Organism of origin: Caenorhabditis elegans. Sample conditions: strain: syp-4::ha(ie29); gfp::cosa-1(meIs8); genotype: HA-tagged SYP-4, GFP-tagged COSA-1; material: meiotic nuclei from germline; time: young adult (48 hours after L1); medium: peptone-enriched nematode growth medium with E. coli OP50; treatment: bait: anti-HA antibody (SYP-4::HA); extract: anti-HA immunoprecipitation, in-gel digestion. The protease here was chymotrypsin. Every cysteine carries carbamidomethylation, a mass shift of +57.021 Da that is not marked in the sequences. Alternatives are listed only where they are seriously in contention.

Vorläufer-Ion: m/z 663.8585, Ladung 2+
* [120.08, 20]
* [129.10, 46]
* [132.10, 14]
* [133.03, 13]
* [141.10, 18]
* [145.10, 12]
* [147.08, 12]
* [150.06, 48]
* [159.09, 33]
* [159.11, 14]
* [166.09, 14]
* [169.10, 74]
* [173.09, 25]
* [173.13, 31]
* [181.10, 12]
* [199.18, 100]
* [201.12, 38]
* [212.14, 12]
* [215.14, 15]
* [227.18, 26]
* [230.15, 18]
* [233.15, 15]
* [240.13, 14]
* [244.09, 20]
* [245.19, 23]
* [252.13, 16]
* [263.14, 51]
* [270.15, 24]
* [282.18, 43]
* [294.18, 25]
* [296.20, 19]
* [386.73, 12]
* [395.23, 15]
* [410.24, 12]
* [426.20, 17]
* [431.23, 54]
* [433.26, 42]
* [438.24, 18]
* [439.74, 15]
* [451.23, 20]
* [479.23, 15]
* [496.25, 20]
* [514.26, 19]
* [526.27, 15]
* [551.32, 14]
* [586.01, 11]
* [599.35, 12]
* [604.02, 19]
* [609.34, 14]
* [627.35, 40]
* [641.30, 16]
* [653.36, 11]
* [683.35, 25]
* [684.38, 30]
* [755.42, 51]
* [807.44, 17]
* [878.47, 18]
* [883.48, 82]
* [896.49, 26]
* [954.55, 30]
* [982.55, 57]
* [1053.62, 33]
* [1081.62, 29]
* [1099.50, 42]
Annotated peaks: {"y_4": 431.23, "y_2": 263.14, "y_1": 150.06, "int(PAL)": 282.18, "b_7": 627.35, "b_10": 896.49, "b_2": 173.09, "int(PTA)": 270.15, "b_6-H2O": 496.25, "b_6": 514.26, "int(PTAPA)": 438.24, "b_10-H2O": 878.47, "b_9-H2O": 807.44, "int(PTA-H2O)": 252.13, "int(PTAPAL)": 551.32, "b_7-H2O": 609.34, "int(APA)": 240.13, "a_7": 599.35, "a_2": 145.10}
Sequences that fit:
- TAIGGNLPTAPALM: 90%
Modifications: none; Theoretical neutral mass: 1325.7013 Da; Backbone bonds with an ion: 6 of 13; Protein: Multifunctional fusion protein (alh-6, G5EC31); Organism: Caenorhabditis elegans; Observed mass: 1325.702 Da; Order not fixed by the main ion series: T1-A2, I3-N6, P8-A10, P11-A12